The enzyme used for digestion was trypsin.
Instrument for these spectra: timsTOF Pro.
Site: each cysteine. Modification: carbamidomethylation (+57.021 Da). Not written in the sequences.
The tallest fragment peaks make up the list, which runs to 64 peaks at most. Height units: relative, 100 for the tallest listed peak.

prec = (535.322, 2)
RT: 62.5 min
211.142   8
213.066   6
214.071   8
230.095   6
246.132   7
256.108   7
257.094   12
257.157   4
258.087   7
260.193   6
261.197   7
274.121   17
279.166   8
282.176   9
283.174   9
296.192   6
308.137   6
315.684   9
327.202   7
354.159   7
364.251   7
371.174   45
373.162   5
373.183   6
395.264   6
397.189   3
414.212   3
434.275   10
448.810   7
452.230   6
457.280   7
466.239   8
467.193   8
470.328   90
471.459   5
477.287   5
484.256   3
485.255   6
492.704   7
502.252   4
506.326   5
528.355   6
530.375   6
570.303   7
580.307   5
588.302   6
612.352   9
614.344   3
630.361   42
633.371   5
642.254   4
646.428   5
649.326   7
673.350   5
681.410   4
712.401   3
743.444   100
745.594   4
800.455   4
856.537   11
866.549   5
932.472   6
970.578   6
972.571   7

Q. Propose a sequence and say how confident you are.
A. VNIICPLIK
Probability: 0.99

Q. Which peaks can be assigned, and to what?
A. y6 743.44; y4 470.33; internal-ICP 371.17; y5 630.36; internal-IC 274.12; y7 856.54; y5²⁺ 315.68; internal-PL 211.14; b3 327.20; internal-CP 258.09; y2 260.19; internal-CP-CO 230.10; y8 970.58; y8-NH3²⁺ 477.29; internal-IICP 484.26

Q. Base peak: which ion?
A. Identity of m/z 743.444: y6 - the last 6 residues (ICPLIK), charge 1+.

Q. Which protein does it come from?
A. Zona pellucida sperm-binding protein 4-like (LOC116065541, A0A8D0A457, Sander lucioperca), residues 119 to 127.